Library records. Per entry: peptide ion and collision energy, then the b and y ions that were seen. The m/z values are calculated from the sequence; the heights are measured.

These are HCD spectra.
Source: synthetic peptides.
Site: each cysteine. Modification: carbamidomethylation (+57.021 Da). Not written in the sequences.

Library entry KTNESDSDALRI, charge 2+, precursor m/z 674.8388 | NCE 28
132.102 : 30 = y1
230.150 : 400 = b2
288.203 : 178 = y2
344.193 : 106 = b3
401.287 : 94 = y3
439.180 : 13 = b8^2+
472.324 : 951 = y4
473.235 : 216 = b4
474.699 : 15 = b9^2+
560.267 : 95 = b5
587.351 : 125 = y5
609.291 : 449 = b11^2+
610.791 : 85 = y11^2+
674.383 : 1000 = y6
762.326 : 19 = b7
789.410 : 332 = y7
876.442 : 770 = y8
877.353 : 218 = b8
948.391 : 65 = b9
1005.485 : 309 = y9
1061.475 : 58 = b10
1119.528 : 837 = y10
1220.575 : 681 = y11

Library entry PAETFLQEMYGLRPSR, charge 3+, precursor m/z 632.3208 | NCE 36
169.097 : 841 = b2
175.119 : 892 = y1
298.140 : 121 = b3
359.204 : 359 = y3
424.741 : 114 = y7^2+
490.261 : 169 = y8^2+
554.782 : 121 = y9^2+
618.811 : 460 = y10^2+
675.353 : 924 = y11^2+
748.888 : 734 = y12^2+
799.411 : 948 = y13^2+
863.933 : 658 = y14^2+
899.451 : 1000 = y15^2+

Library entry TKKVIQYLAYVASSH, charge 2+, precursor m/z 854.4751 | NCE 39
156.077 : 1000 = y1
230.150 : 200 = b2
243.109 : 275 = y2
330.141 : 164 = y3
358.245 : 52 = b3
401.178 : 212 = y4
457.313 : 154 = b4
500.246 : 100 = y5
570.397 : 39 = b5
663.310 : 59 = y6
698.456 : 15 = b6
734.347 : 60 = y7
861.519 : 16 = b7
1045.641 : 23 = b9
1208.704 : 24 = b10

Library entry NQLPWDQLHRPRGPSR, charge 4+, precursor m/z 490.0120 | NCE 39
175.119 : 244 = y1
243.109 : 260 = b2
262.151 : 34 = y2
335.193 : 68 = y6^2+
356.193 : 76 = b3
359.204 : 20 = y3
401.899 : 309 = y10^3+
416.225 : 73 = y4
440.241 : 87 = y11^3+
481.773 : 36 = y8^2+
502.268 : 224 = y12^3+
514.608 : 26 = b12^3+
534.618 : 1000 = y13^3+
538.315 : 23 = y9^2+
572.313 : 161 = y14^3+
572.326 : 161 = y5
602.344 : 100 = y10^2+
659.858 : 90 = y11^2+
669.379 : 19 = y6
752.898 : 101 = y12^2+
771.408 : 20 = b12^2+
801.424 : 46 = y13^2+

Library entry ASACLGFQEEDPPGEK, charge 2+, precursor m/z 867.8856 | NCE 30
147.113 : 30 = y1
159.076 : 30 = b2
230.114 : 18 = b3
276.155 : 14 = y2
333.177 : 13 = y3
390.144 : 84 = b4
430.230 : 98 = y4
503.228 : 22 = b5
527.282 : 1000 = y5
560.250 : 27 = b6
642.309 : 56 = y6
771.352 : 32 = y7
900.395 : 76 = y8
1028.453 : 70 = y9
1175.521 : 54 = y10
1232.543 : 258 = y11
1345.627 : 79 = y12

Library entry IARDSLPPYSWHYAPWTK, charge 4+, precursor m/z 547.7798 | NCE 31
147.113 : 565 = y1
185.128 : 167 = b2
248.160 : 442 = y2
377.216 : 329 = b7^2+
425.743 : 167 = b8^2+
451.730 : 379 = y7^2+
456.257 : 51 = b4
475.242 : 185 = b12^3+
479.231 : 511 = y11^3+
529.597 : 141 = b13^3+
531.293 : 632 = y4
543.289 : 277 = b5
544.769 : 92 = y8^2+
553.276 : 189 = b14^3+
588.285 : 135 = y9^2+
602.330 : 365 = y5
656.373 : 175 = b6
669.817 : 383 = y10^2+
692.343 : 179 = y17^3+
712.359 : 292 = b12^2+
718.343 : 1000 = y11^2+
753.425 : 736 = b7
765.393 : 617 = y6
793.891 : 98 = b13^2+
823.412 : 101 = y13^2+
829.410 : 315 = b14^2+
902.452 : 250 = y7
1175.563 : 95 = y9
1286.653 : 58 = b11

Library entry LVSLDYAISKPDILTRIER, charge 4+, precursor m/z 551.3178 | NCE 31
175.119 : 39 = y1
213.160 : 154 = b2
300.192 : 16 = b3
450.785 : 101 = y7^2+
504.635 : 34 = y13^3+
556.825 : 99 = y9^2+
558.989 : 91 = y14^3+
597.332 : 158 = y15^3+
620.872 : 50 = y10^2+
635.026 : 92 = y16^3+
664.037 : 692 = y17^3+
664.388 : 1000 = y11^2+
697.060 : 104 = y18^3+
720.930 : 254 = y12^2+
756.449 : 247 = y13^2+
837.981 : 109 = y14^2+
895.494 : 220 = y15^2+
952.036 : 12 = y16^2+

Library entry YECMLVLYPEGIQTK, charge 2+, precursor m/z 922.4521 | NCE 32
147.113 : 19 = y1
248.160 : 46 = y2
293.113 : 176 = b2
376.219 : 169 = y3
453.144 : 458 = b3
489.303 : 48 = y4
546.325 : 199 = y5
584.184 : 82 = b4
675.367 : 45 = y6
697.268 : 107 = b5
772.420 : 1000 = y7
796.337 : 70 = b6
909.421 : 13 = b7
935.483 : 520 = y8
1048.567 : 405 = y9
1147.636 : 257 = y10
1260.720 : 120 = y11
1391.760 : 36 = y12
1551.791 : 12 = y13

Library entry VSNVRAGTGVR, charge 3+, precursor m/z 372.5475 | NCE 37
175.119 : 706 = y1
187.108 : 53 = b2
274.187 : 23 = y2
301.151 : 53 = b3
314.182 : 29 = b6^2+
331.209 : 85 = y3
358.712 : 59 = y7^2+
400.219 : 10 = b4
408.246 : 110 = y8^2+
432.257 : 56 = y4
465.267 : 213 = y9^2+
471.262 : 38 = b10^2+
489.278 : 304 = y5
508.783 : 1000 = y10^2+
560.315 : 594 = y6
842.448 : 58 = b9

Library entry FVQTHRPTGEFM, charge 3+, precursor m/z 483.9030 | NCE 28
150.058 : 440 = y1
247.144 : 57 = b2
297.127 : 69 = y2
375.203 : 33 = b3
385.209 : 14 = b6^2+
476.250 : 17 = b4
484.259 : 155 = b8^2+
512.770 : 38 = b9^2+
538.253 : 5 = y9^2+
577.291 : 1000 = b10^2+
602.282 : 14 = y10^2+
613.309 : 7 = b5
650.825 : 512 = b11^2+
651.817 : 55 = y11^2+
769.410 : 37 = b6
1153.575 : 55 = b10

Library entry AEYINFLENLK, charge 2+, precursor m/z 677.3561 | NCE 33
147.113 : 190 = y1
201.087 : 808 = b2
260.197 : 101 = y2
364.150 : 555 = b3
374.240 : 239 = y3
477.234 : 18 = b4
503.282 : 298 = y4
591.277 : 22 = b5
616.366 : 354 = y5
738.346 : 43 = b6
763.435 : 310 = y6
877.478 : 1000 = y7
990.562 : 351 = y8
1153.625 : 271 = y9